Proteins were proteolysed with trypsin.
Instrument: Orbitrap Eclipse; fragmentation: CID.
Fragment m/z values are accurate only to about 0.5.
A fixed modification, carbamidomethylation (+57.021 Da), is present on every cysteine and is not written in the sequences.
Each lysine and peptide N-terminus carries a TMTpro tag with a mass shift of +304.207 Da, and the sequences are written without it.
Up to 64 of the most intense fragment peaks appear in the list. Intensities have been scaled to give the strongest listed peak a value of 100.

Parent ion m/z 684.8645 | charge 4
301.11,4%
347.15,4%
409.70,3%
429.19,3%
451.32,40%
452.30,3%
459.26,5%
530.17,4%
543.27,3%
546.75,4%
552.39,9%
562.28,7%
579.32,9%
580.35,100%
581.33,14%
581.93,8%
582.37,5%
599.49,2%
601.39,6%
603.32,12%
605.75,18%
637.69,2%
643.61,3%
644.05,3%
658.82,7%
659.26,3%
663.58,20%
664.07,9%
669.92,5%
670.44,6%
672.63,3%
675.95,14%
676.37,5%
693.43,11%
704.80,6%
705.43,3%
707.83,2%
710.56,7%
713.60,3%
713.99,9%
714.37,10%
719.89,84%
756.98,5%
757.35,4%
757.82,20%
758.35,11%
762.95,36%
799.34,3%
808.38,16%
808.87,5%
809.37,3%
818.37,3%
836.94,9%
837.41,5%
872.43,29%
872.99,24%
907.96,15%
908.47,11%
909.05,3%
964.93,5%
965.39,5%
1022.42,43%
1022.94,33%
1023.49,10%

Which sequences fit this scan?
AAEELVFHDPTTGAANDIEK
Match confidence: 99%

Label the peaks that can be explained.
- 580.35: y2
- 1022.42: b17²⁺
- 451.32: y1
- 872.43: b14²⁺
- 757.82: b11²⁺
- 808.38: y4 or b12²⁺
- 907.96: b15²⁺
- 581.33: y2 isotope
- 693.43: y3
- 836.94: y13²⁺ or b13²⁺
- 964.93: b16²⁺
- 452.30: y1 isotope
- 705.43: b4
- 818.37: b5

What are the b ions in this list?
b4, b5, b11, b14, b15, b16 and b17.

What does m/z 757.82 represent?
m/z 757.82 is due to b11²⁺, that is, the first 11 residues (AAEELVFHDPT), charge 2+.